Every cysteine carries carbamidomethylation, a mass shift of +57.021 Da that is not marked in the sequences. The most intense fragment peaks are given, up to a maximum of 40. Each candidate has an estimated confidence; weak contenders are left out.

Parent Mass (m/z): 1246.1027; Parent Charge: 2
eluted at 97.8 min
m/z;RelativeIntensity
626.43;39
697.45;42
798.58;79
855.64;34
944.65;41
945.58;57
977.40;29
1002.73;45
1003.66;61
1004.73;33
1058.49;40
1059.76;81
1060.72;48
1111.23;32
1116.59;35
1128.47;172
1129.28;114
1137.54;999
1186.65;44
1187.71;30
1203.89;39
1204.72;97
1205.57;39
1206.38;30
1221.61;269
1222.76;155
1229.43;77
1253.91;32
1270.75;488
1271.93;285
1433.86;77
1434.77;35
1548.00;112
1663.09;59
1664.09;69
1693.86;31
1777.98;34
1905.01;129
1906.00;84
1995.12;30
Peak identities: 626.43: y_5+, 697.45: y_6+ +A, 798.58: y_7+ +T, 945.58: y_8+ +F, 1002.73: y_9+ +G, 1059.76: y_10+ +G, 1270.75: y_12+ +PN, 1433.86: y_13+ +Y, 1548.00: y_14+ +N, 1663.09: y_15+ +D, 1905.01: y_17+ +NQ, 1137.54: y_21++, 944.65: b_9+, 1058.49: b_10+ +N, 1221.61: b_11+ +Y, 1693.86: b_16+, 1995.12: b_19+ +TAE, 1253.91: y_12-NH3+, 1128.47: y_21-H2O++, 1204.72: b_11-NH3+, 1777.98: b_17-NH3+, 1060.72: y_10+ isotope, 1205.57: b_11-NH3+ isotope, 1222.76: b_11+ isotope, 1271.93: y_12+ isotope, 1434.77: y_13+ isotope, 1664.09: y_15+ isotope, 1906.00: y_17+ isotope
Possible sequences:
#1 AFPSAINQDNYPNGGFTAEQITK[Label:13C(6)15N(2)] (99%)
Modified residues: a heavy SILAC label on K23 | Molecular formula: C104[13C]6H163N27[15N]2O37 | Cleavages seen: 13 of 22 | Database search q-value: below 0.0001 | Neutral mass: 2490.191 Da | Order not fixed by the main ion series: A1-F2, P3-I6, N7-Q8, P12-N13, Q20-K23

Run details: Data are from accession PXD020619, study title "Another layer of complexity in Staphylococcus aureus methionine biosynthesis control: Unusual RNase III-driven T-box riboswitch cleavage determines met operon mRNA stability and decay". Species sampled: Staphylococcus aureus subsp. aureus str. Newman. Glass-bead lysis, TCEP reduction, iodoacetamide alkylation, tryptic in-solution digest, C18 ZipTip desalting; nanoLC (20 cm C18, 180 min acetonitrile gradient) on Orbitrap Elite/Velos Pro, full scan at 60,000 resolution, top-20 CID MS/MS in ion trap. Digestion protease: trypsin. How were the ions fragmented? By CID. Fragment tolerance: 0.5 m/z.